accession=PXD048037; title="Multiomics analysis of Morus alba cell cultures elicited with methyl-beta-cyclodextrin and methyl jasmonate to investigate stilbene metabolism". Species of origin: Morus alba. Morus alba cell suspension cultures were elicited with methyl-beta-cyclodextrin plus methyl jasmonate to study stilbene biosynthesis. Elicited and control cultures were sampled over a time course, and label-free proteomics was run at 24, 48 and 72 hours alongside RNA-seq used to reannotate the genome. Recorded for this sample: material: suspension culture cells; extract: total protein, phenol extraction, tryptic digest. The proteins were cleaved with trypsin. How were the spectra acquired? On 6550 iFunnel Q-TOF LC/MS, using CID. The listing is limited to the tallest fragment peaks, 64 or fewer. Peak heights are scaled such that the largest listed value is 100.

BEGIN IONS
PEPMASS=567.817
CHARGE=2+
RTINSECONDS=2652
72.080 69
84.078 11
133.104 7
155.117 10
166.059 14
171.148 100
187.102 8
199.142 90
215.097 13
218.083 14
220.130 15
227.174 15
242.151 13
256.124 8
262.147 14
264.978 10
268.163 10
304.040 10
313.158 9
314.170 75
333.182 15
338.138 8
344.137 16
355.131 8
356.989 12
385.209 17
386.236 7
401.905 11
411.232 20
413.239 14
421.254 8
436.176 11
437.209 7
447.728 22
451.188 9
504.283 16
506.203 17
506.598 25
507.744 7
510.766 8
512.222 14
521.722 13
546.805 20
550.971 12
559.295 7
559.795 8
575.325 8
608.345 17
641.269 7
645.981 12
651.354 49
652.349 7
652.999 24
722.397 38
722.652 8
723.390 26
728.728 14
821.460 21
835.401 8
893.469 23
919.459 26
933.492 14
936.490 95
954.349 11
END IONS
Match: VVDVAFK[+43.0058]ASR
Match probability: 90%
Could also be: none in contention
Modified residues: carbamylation on K7
Calculated mass: 1133.6193 Da
Intensity explained: 54%
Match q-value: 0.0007
Protein match: ATP synthase subunit d, mitochondrial (L484_014126, W9SNX9)
Location: 8-17
Residues whose order the peaks leave open: S9-R10
Peak assignments:
  262.147 y2 +SR
  333.182 y3 +A
  504.283 y4 +K[+43.0058]
  651.354 y5 +F
  722.397 y6 +A
  821.460 y7 +V
  411.232 y7(2+)
  936.490 y8 +D
  199.142 b2 +VV
  314.170 b3 +D
  413.239 b4 +V
  919.459 y8-17
  171.148 a2
  559.295 precursor-17(2+)
  385.209 int. VDVA
  72.080 V immonium
  559.795 precursor-17(2+) M+1